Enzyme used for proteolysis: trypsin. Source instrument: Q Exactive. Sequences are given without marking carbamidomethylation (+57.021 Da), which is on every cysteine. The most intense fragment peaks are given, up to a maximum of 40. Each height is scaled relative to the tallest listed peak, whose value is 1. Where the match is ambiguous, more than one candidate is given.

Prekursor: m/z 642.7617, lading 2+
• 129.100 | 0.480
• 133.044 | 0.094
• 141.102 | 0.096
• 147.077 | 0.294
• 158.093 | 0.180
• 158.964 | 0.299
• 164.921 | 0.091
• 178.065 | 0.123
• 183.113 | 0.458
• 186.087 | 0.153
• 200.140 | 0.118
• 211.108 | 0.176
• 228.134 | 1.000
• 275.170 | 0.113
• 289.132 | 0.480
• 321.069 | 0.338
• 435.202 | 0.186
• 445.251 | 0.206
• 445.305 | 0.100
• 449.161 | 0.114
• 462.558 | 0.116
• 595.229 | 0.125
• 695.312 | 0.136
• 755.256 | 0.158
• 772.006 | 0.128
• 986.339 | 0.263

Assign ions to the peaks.
147.077: y(1) +Q, 275.170: y(2) +K, 435.202: y(3) +C, 595.229: y(4) +C, 755.256: y(5) +C, 986.339: y(8) +SGS, 228.134: b(2) +IN, 211.108: b(2)-NH3, 200.140: a(2), 158.093: internal-NA-CO, 186.087: internal-NA, 289.132: internal-CK, 321.069: internal-CC, 449.161: internal-CCK, 133.044: imm(C(cam))

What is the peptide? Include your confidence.
INASGSCCCKQ
Conf.: 99%